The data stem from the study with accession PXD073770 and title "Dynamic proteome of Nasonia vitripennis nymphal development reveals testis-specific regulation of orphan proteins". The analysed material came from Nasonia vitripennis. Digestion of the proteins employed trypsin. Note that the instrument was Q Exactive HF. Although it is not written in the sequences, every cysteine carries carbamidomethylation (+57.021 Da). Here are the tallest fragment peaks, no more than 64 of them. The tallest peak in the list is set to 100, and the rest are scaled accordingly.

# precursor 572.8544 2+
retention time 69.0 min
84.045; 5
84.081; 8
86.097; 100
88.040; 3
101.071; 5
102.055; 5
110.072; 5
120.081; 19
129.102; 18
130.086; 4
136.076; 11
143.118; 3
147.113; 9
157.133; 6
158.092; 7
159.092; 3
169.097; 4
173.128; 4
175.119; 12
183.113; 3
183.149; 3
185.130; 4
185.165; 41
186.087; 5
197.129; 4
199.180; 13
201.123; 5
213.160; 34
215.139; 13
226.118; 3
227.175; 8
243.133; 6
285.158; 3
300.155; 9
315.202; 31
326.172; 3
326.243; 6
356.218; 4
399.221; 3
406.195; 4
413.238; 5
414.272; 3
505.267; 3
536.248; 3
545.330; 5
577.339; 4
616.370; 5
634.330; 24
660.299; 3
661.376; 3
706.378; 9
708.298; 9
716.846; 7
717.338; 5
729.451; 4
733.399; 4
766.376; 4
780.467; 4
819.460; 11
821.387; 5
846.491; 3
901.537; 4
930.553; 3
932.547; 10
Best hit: IVILEYVPAK, firm
Mods: none
Elemental formula: C56H93N11O14
Precursor mass error: +3.4 ppm
Explained intensity: 65%
Bonds covered: 7 of 9
Taxon: Nasonia vitripennis
Precursor neutral mass: 1143.694 Da
Identified fragments: 84.045 [Imm-E-H2O] | 84.081 [Imm-K-NH3] | 86.097 [Imm-L/I] | 102.055 [Imm-E] | 129.102 [y1-H2O] | 130.086 [y1-NH3] | 136.076 [Imm-Y] | 147.113 [y1] | 169.097 [int PA] | 185.165 [a2] | 197.129 [int VP] | 199.180 [int IL-CO] | 201.123 [y2-NH3] | 213.160 [b2] | 215.139 [int LE-CO] | 227.175 [int IL] | 243.133 [int LE] | 315.202 [y3] | 326.243 [b3] | 356.218 [int ILE] | 406.195 [int LEY] | 414.272 [y4] | 505.267 [int LEYV] | 577.339 [y5] | 706.378 [y6] | 819.460 [y7] | 932.547 [y8]
Probably mixed in: ADILVPGFASR/2 at m/z 573.32, with 175.119 [y1] | 300.155 [b3] | 413.238 [b4] | 634.330 [y6] | 733.399 [y7]